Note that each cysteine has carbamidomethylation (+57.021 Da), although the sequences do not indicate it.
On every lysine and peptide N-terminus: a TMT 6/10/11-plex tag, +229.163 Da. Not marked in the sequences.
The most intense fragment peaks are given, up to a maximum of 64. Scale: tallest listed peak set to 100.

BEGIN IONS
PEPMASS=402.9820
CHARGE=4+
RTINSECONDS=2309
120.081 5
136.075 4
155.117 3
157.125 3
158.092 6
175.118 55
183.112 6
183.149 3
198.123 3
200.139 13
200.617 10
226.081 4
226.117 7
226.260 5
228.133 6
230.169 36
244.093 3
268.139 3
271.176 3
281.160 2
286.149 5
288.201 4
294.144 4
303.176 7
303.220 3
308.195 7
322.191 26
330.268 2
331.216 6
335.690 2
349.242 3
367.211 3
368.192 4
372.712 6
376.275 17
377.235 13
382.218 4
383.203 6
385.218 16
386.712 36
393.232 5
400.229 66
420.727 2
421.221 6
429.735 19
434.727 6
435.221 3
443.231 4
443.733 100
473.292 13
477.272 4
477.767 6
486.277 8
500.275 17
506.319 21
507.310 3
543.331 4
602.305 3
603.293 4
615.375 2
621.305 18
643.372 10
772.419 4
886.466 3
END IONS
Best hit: YLHENLPIPQR, probability 99%
Modified residues: only the fixed ones | Chemical formula: C71[13C]4H118N19[15N]O19 | Calculated monoisotopic mass: 1607.8987 Da | Bonds covered: 9 of 10 | From protein: Delta-1-pyrroline-5-carboxylate synthase (ALDH18A1, P54886) | Location: 782-792 | Species: Homo sapiens | Neutral mass: 1607.899 Da | Residues the ladder does not order: P7-I8
Explained peaks:
136.075  immonium Y
158.092  y1-NH3
175.118  y1
198.123  int PQ-CO
200.139  int NL-CO
200.617  y3 2+
226.081  int EN-H2O
226.117  int PQ
228.133  int NL
230.169  intact tag
244.093  int EN
286.149  y2-NH3
303.176  y2
308.195  int PIP
322.191  b3 2+
382.218  y3-H2O
383.203  y3-NH3
386.712  b4 2+
393.232  b1
400.229  y3
434.727  b5-H2O 2+
435.221  b5-NH3 2+
443.733  b5 2+
500.275  b6 2+
506.319  b2
615.375  a3
643.372  b3
772.419  b4
886.466  b5

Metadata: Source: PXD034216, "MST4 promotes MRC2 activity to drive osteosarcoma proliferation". Sample species: Homo sapiens. Sample conditions: strain: SaOS-2; material: osteosarcoma cells; tmt mix: MST4 overexpression and empty vector control, three replicates each. The digest was prepared with trypsin. The instrument was Orbitrap Fusion, and the fragmentation method was HCD.